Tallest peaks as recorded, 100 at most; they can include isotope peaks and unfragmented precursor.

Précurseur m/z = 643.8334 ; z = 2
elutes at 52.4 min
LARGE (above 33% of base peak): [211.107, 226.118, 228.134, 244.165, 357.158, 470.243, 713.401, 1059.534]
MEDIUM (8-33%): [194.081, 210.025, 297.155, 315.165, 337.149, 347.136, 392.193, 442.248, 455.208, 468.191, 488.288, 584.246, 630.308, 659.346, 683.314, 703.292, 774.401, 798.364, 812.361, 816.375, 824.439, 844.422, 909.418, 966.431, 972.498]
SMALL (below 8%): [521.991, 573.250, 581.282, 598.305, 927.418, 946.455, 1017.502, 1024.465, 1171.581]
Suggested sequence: VQSMQPQMLPK
Match probability: 0.99
Also possible: nothing close
Mods: none
Error: -0.0 ppm
Backbone bonds with an ion: 5 of 10
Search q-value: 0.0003
Protein match: Transferrin receptor protein 1 (tfr1a, A0A1S3QWQ7)
Neutral mass: 1285.652 Da
Labelled peaks: 211.107 b(2)-NH3, 226.118 internal-QP, 228.134 b(2), 244.165 y(2), 297.155 b(3)-H2O, 315.165 b(3), 347.136 internal-QSM, 357.158 internal-MQP, 470.243 internal-PQML, 488.288 y(4), 713.401 y(6), 824.439 y(7)-NH3, 972.498 y(8), 1059.534 y(9)

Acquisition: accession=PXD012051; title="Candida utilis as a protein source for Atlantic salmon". Sampled organism(s): Salmo salar. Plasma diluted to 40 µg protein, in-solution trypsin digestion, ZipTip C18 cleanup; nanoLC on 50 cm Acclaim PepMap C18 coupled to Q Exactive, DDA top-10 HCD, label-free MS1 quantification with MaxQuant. Sample details: material: blood plasma. The protein sample was treated with trypsin for digestion. Acquired on Q Exactive.